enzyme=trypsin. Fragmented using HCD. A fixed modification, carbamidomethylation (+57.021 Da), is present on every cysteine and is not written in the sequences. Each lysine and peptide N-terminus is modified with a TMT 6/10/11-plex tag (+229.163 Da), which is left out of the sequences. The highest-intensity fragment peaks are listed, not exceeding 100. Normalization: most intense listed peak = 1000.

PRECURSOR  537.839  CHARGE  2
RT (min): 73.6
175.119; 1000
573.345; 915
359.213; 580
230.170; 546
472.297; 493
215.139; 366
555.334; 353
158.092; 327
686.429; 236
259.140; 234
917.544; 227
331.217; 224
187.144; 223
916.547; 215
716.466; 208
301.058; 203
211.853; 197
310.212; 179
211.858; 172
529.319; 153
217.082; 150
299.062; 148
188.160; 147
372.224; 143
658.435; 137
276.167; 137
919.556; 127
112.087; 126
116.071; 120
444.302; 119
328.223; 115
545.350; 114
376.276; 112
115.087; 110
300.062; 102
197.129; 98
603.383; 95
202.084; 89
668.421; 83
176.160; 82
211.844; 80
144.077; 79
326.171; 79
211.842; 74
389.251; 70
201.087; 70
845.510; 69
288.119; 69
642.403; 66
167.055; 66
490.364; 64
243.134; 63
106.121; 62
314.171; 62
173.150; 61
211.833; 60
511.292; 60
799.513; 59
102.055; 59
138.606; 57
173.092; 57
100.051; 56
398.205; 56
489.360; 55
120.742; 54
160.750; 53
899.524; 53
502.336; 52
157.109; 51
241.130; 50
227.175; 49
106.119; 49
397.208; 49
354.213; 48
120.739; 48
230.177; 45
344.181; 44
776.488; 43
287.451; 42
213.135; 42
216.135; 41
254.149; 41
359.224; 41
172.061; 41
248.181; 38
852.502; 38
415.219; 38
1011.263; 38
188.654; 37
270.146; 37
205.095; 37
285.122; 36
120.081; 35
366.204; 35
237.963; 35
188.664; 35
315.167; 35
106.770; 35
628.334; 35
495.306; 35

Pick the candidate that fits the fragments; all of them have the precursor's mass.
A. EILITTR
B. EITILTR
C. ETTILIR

B
b and y ions matched: 7 for A, 11 for B and 3 for C.

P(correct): 0.99
Ions assigned: 102.055: E immonium, 112.087: R-NH3 immonium, 157.109: y1-H2O, 158.092: y1-NH3, 175.119: y1, 187.144: internal IT-CO, 197.129: internal IT-H2O, 215.139: internal IT, 227.175: internal IL, 230.170: intact tag, 259.140: y2-NH3, 276.167: y2, 310.212: internal ITI-H2O, 328.223: internal ITI, 331.217: a1, 359.213: b1, 372.224: y3-NH3, 389.251: y3, 444.302: a2, 472.297: b2, 502.336: y4, 545.350: a3, 555.334: b3-H2O, 573.345: b3, 603.383: y5, 658.435: a4, 668.421: b4-H2O, 686.429: b4, 716.466: y6, 799.513: b5